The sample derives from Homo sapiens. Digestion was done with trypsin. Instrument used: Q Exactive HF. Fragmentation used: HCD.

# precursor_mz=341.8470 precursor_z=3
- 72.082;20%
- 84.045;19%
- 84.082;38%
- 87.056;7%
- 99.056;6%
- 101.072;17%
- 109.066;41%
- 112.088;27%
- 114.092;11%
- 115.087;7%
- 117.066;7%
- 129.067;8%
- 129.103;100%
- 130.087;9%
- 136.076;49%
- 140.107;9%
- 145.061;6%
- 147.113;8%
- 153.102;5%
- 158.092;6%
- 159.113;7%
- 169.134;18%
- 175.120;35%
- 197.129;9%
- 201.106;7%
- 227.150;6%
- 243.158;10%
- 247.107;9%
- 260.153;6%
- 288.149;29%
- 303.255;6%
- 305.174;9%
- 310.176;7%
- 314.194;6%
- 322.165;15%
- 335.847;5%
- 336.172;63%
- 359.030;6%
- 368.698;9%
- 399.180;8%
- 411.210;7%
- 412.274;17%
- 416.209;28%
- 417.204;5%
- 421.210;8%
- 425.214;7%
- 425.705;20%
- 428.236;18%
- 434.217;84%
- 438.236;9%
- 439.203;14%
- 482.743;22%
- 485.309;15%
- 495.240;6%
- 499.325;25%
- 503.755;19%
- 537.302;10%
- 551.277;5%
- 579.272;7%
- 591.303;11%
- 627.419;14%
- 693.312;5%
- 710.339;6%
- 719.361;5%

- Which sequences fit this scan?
  RMQYNRR
Match probability: 0.99

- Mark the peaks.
  175.120 [y(1) +R] | 368.698 [y(5)²⁺] | 434.217 [y(6)²⁺ +M] | 288.149 [b(2) +RM] | 416.209 [b(3) +Q] | 579.272 [b(4) +Y] | 693.312 [b(5) +N] | 425.214 [b(6)²⁺ +R] | 158.092 [y(1)-NH3] | 314.194 [y(2)-NH3] | 428.236 [y(3)-NH3] | 591.303 [y(4)-NH3] | 719.361 [y(5)-NH3] | 425.705 [y(6)-NH3²⁺] | 399.180 [b(3)-NH3] | 260.153 [a(2)] | 551.277 [a(4)] | 335.847 [p-H2O³⁺] | 336.172 [p-NH3³⁺] | 84.045 [Imm-Q-NH3] | 87.056 [Imm-N] | 101.072 [Imm-Q] | 112.088 [Imm-R-NH3] | 136.076 [Imm-Y]